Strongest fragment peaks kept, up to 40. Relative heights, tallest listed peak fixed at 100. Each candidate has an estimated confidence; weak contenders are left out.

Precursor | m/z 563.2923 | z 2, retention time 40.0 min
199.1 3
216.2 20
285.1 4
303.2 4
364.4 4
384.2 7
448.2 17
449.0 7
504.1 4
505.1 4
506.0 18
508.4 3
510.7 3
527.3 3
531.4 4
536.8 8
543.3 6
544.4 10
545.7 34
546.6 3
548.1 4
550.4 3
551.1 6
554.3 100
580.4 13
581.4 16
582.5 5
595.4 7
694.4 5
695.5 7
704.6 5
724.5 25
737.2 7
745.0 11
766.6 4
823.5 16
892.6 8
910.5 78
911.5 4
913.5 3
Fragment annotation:
508.4: y4
595.4: y5
724.5: y6
823.5: y7
910.5: y8
216.2: b2
303.2: b3
531.4: b5
892.6: y8-H2O
199.1: b2-NH3
285.1: b3-H2O
384.2: b4-H2O
554.3: parent-H2O^2
911.5: y8 iso1
Top candidate: SQSVESFTLK
Confidence: 99%
Alternative assignments: none in contention
Molecular formula: C49H80N12O18 | Precursor error: -1.2 ppm | Backbone bonds with an ion: 5 of 9 | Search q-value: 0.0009 | Neutral mass: 1124.570 Da | Order not shown by the fragments: S1-Q2, F7-K10

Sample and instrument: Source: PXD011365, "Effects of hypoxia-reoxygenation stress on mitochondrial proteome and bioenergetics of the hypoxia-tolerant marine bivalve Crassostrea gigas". Origin (species): Magallana gigas. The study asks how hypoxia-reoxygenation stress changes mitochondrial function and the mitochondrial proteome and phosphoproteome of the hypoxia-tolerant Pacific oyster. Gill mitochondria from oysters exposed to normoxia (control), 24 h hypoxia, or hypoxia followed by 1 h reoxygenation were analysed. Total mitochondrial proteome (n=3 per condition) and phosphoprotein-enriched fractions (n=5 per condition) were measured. Sample details: material: gill mitochondria. The protease used was trypsin. Fragmentation was done with CID. Fragment m/z values are accurate only to about 0.5.